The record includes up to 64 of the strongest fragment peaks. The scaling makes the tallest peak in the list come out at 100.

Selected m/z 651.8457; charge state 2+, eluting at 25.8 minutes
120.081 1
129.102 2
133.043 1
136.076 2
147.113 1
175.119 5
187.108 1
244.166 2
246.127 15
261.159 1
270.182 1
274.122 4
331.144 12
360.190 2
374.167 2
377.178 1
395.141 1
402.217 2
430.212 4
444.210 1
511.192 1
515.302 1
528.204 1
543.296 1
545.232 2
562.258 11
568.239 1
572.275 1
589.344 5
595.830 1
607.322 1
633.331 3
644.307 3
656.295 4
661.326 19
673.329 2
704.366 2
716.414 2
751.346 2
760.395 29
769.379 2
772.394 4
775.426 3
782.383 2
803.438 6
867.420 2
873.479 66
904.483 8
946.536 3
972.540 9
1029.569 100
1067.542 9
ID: C[Carbamidomethyl]IGVLVVGQSDR (confidence 99%)
Chemical formula: C54H95N17O18S | Theoretical neutral mass: 1301.6762 Da | Precursor error: +0.5 ppm | Share of listed intensity explained: 77% | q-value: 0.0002 | Source protein: Nitroreductase domain-containing protein (PPAR00522_LOCUS21423, A0A7S0VSV4)
Annotated peaks:
| m/z | ion |
|---|---|
| 133.043 | a1+ |
| 175.119 | y1+ |
| 246.127 | a2+ |
| 270.182 | internal-IGV |
| 274.122 | b2+ |
| 331.144 | b3+ |
| 377.178 | y3+ |
| 402.217 | a4+ |
| 430.212 | b4+ |
| 515.302 | a5+ |
| 543.296 | b5+ |
| 545.232 | y5-NH3+ |
| 562.258 | y5+ |
| 661.326 | y6+ |
| 760.395 | y7+ |
| 873.479 | y8+ |
| 972.540 | y9+ |
| 1029.569 | y10+ |

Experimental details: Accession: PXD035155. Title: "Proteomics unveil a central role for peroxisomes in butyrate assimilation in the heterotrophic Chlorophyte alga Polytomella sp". Origin (species): Polytomella sp. SAG 198.80. Conditions of this sample: strain: SAG 198.80; material: cells; medium: HBP medium with butyrate (1 gC/L); time: exponential growth phase. Digest: trypsin. Recorded on Q Exactive HF.